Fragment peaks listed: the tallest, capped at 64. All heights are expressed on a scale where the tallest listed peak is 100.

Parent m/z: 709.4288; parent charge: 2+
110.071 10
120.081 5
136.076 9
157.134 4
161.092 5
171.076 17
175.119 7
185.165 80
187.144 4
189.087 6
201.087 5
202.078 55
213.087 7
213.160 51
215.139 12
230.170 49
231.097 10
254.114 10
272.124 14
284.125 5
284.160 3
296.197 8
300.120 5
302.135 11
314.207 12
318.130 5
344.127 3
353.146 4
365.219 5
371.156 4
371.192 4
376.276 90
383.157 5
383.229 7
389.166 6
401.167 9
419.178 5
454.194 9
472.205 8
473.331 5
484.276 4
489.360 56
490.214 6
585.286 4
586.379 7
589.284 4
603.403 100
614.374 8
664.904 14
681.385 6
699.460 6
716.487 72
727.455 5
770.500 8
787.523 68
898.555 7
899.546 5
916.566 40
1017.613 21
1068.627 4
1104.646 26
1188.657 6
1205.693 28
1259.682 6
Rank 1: VITSTEALNLK[TMT6plex]
Est. probability: 99%
Alternative assignments: none
Modified residues: a TMT 6/10/11-plex tag on K11
Elemental formula: C60[13C]4H113N14[15N]O20
Precursor error: +2.8 ppm
Matched intensity: 79%
Backbone bonds with an ion: 9 of 10
Residues the ladder does not order: V1-I2
Annotated peaks: 376.276: y1, 489.360: y2, 603.403: y3, 716.487: y4, 787.523: y5, 916.566: y6, 1017.613: y7, 1104.646: y8, 1205.693: y9, 213.160: b2, 314.207: b3, 586.379: y3-NH3, 699.460: y4-NH3, 770.500: y5-NH3, 898.555: y6-H2O, 899.546: y6-NH3, 1188.657: y9-NH3, 296.197: b3-H2O, 383.229: b4-H2O, 484.276: b5-H2O, 185.165: a2, 161.092: int. TS-CO, 171.076: int. TS-H2O, 187.144: int. IT-CO, 189.087: int. TS, 201.087: int. EA, 213.087: int. TE-H2O, 215.139: int. IT, 231.097: int. TE, 284.125: int. TEA-H2O, 300.120: int. STE-H2O, 302.135: int. TEA, 318.130: int. STE, 389.166: int. STEA, 419.178: int. TSTE, 230.170: intact tag

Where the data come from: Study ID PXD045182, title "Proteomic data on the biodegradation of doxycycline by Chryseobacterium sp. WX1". The origin of the sample is Chryseobacterium sp. P567. Conditions of this sample: strain: WX1; material: cells; time: 24 h; medium: doxycycline degradation medium. The digest was prepared with trypsin. The measurements used Orbitrap Exploris 480 as the mass spectrometer and HCD for fragmentation.